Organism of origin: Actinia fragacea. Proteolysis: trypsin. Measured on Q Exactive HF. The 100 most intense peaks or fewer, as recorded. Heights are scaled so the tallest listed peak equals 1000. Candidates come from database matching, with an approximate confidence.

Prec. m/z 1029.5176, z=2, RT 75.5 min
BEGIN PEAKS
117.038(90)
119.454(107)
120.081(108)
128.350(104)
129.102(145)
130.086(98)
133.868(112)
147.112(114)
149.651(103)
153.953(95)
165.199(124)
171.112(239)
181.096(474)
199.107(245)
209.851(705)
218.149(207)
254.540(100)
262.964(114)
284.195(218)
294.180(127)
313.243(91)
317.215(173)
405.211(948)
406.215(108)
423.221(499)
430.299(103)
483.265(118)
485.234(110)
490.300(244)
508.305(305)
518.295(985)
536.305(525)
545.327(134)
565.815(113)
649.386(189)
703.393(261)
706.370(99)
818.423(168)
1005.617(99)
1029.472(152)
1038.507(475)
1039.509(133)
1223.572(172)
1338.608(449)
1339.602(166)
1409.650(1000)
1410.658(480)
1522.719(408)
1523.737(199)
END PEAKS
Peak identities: y1-H2O = 129.102 | y1-NH3 = 130.086 | y1 = 147.112 | VA internal = 171.112 | PT-H2O internal = 181.096 | PT internal = 199.107 | y2 = 218.149 | LVA internal = 284.195 | a3 = 294.180 | y3 = 317.215 | b4-H2O = 405.211 | b4-H2O isotope = 406.215 | b4 = 423.221 | y4 = 430.299 | b5-H2O = 518.295 | b5 = 536.305 | y5 = 545.327 | b6 = 649.386 | y7 = 703.393 | y8 = 818.423 | y10 = 1038.507 | y10 isotope = 1039.509 | y12 = 1223.572 | y13 = 1338.608 | y13 isotope = 1339.602 | y14 = 1409.650 | y14 isotope = 1410.658 | y15 = 1522.719
ID: [Gln->pyro-Glu]-QLPTIIADNAGYDSADLVAK, very likely
Formula: C91H144N22O32
Theoretical neutral mass: 2057.0317 Da
Precursor error: -5.4 ppm
Matched intensity: 74%
Bonds covered: 13 of 19
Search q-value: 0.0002
Precursor neutral mass: 2057.021 Da